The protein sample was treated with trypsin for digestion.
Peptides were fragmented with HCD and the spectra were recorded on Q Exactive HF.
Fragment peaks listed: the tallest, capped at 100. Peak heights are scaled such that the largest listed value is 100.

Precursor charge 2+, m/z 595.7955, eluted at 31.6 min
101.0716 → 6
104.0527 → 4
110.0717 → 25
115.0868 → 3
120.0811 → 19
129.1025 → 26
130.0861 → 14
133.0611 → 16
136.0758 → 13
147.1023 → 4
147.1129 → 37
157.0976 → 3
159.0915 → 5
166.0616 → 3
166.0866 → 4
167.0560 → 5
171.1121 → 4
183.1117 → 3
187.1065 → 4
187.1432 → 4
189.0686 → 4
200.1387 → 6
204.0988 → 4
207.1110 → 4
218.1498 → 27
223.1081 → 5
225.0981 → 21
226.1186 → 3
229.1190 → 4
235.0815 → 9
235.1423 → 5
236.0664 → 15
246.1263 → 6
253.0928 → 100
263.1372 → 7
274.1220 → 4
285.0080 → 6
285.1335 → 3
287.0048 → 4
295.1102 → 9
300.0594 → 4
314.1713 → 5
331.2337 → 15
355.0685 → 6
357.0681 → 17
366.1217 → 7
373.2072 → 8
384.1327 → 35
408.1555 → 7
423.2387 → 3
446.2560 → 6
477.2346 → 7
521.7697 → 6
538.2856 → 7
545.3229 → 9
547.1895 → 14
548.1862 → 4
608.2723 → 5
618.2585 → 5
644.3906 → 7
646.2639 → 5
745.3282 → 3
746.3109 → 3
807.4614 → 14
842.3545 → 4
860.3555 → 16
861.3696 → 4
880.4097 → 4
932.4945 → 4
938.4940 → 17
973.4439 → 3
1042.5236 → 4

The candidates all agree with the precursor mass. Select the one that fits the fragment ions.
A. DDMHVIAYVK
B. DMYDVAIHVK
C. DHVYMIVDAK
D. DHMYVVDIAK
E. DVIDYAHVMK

D, that is, DHMYVVDIAK. b and y ions matched to peaks: 2 for A, 2 for B, 8 for C, 16 for D and 2 for E.

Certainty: 0.99
Fragment assignments: 147.1129 [y1]; 218.1498 [y2]; 331.2337 [y3]; 446.2560 [y4]; 545.3229 [y5]; 644.3906 [y6]; 807.4614 [y7]; 938.4940 [y8]; 538.2856 [y9 2+]; 253.0928 [b2]; 384.1327 [b3]; 547.1895 [b4]; 646.2639 [b5]; 745.3282 [b6]; 860.3555 [b7]; 973.4439 [b8]; 129.1025 [y1-H2O]; 130.0861 [y1-NH3]; 200.1387 [y2-H2O]; 235.0815 [b2-H2O]; 366.1217 [b3-H2O]; 842.3545 [b7-H2O]; 225.0981 [a2]; 229.1190 [int(DI)]; 235.1423 [int(YV-CO)]; 263.1372 [int(YV)]; 295.1102 [int(MY)]; 314.1713 [int(VVD)]; 477.2346 [int(YVVD)]; 104.0527 [imm. M]; 110.0717 [imm. H]; 136.0758 [imm. Y]